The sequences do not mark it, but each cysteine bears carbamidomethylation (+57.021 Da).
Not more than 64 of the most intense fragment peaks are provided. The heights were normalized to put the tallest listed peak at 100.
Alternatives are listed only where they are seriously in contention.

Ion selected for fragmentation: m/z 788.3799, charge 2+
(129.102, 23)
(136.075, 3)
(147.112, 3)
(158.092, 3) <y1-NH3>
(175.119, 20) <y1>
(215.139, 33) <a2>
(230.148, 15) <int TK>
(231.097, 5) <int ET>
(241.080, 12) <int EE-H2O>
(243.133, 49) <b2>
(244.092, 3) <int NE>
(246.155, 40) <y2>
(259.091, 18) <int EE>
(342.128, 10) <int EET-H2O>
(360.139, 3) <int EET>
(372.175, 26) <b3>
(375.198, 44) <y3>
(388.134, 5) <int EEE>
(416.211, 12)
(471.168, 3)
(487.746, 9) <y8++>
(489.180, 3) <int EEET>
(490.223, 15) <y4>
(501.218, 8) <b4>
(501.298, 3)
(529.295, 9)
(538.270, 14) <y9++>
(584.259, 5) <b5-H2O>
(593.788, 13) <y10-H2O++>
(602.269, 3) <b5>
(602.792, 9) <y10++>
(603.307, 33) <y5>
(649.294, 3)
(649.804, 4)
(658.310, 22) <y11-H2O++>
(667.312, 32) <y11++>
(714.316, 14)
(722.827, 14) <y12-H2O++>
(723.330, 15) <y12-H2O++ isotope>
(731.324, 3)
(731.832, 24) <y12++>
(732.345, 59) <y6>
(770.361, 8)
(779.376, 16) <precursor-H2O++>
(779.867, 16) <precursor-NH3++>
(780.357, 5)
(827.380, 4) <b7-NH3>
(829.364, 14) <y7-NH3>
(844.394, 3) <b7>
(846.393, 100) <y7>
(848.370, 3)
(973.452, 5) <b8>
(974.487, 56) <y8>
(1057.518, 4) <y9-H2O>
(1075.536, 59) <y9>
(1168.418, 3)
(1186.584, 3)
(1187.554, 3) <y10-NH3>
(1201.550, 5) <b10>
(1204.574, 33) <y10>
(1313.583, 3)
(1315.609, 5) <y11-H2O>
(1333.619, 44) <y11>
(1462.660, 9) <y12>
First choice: IEEETKNELDEAR
Confidence: firm, 99%
PTMs: none; Elemental formula: C64H106N18O28; Theoretical neutral mass: 1574.7424 Da; Error: +1.8 ppm; Intensity explained: 90%; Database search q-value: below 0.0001; From protein: Phosphatidylinositol transfer protein N-terminal domain-containing protein (MEDL_17288, A0A8S3R4W8); Organism: Mytilus edulis

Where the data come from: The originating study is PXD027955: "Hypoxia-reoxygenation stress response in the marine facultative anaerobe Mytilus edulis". organism=Mytilus edulis. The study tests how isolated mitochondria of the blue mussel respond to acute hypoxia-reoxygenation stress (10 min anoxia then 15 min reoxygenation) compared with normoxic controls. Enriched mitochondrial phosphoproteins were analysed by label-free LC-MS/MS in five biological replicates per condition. Sample details: material: digestive gland mitochondria; extract: phosphoprotein enrichment; treatment: hypoxia-reoxygenation (10 min anoxia, 15 min reoxygenation). For digestion, trypsin was used. Instrument: Q Exactive.